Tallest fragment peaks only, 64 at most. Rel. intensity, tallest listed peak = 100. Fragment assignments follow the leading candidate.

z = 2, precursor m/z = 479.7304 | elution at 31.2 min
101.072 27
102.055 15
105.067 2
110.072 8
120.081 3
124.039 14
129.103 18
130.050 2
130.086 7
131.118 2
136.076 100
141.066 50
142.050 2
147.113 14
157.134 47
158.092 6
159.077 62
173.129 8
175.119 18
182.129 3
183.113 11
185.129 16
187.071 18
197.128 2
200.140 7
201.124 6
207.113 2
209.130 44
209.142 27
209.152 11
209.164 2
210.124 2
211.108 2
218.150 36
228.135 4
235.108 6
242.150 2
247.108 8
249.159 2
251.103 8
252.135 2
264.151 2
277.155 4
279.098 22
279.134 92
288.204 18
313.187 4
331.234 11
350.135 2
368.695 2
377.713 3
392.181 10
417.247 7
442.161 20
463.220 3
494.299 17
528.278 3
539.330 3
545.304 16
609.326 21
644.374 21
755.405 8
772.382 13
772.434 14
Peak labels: y1 +K 147.113, y2 +A 218.150, y3 +L 331.234, y4 +Y 494.299, y5 +D 609.326, y6 +Y 772.382, b2 +GE 187.071, b3 +Y 350.135, y1-18 129.103, y1-17 130.086, y2-18 200.140, y2-17 201.124, a2 159.077, DYL internal 392.181, YDY internal 442.161, DYLA internal 463.220, imm. E 102.055, imm. Y 136.076
Possible sequences: {"GEYDYLAK": 0.99}
Mods: none; Chemical formula: C44H63N9O15; Precursor error: +2.0 ppm; Explained intensity: 40%; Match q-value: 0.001; Neutral mass: 957.446 Da; Order not shown by the fragments: G1-E2

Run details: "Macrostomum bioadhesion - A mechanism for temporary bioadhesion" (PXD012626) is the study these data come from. Organism: Macrostomum lignano. Sample conditions: strain: DV1; material: tail tissue; extract: deglycosylated. Proteolysis was carried out with trypsin. Mass spectrometer: Q Exactive. Fragmentation method: HCD.